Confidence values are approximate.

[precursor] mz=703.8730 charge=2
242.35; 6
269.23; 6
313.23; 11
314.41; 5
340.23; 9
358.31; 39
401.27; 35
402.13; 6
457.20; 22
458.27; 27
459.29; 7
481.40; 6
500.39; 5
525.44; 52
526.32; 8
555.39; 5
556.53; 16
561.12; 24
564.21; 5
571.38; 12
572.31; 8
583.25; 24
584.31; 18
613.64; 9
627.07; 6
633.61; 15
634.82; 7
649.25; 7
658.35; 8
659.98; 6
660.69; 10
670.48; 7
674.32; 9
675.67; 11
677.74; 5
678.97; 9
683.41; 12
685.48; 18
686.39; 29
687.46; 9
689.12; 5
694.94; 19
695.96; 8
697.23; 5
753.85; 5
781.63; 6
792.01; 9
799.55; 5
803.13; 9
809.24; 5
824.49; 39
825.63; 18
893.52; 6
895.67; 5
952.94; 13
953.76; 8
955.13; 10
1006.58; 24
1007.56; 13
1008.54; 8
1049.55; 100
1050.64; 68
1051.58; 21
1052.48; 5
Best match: ASGAAPGAPVQVPER, probability 99%
Modified residues: none; Share of listed intensity explained: 52%; Bond coverage: 6 of 14; Protein: Mitogen-activated protein kinase-binding protein 1 (MAPKBP1, O60336); Organism: Homo sapiens; Peptide ends: one end was not made by the enzyme; Order taken from the database: A1-A4, P6-G7, P9-Q11, P13-R15
Annotated peaks:
b4-H2O: 269.23
b5-H2O: 340.23
b5: 358.31
y3: 401.27
y3 13C: 402.13
y4: 500.39
y10++: 525.44
a8: 555.39
y11++: 561.12
b8: 583.25
prec-H2O++: 694.94
y7: 824.49
y7 13C: 825.63
y8: 895.67
b12: 1006.58
b12 13C: 1007.56
y10: 1049.55
y10 13C: 1050.64

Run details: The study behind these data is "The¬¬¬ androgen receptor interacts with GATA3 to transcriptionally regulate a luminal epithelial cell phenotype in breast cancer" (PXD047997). Species of origin: Homo sapiens. Sample details: material: breast cancer cell line chromatin; extract: chromatin immunoprecipitation (RIME). Enzyme used for proteolysis: trypsin. Instrument and fragmentation method: LTQ Orbitrap Velos, CID. MS2 resolution: low (0.5 m/z tolerance).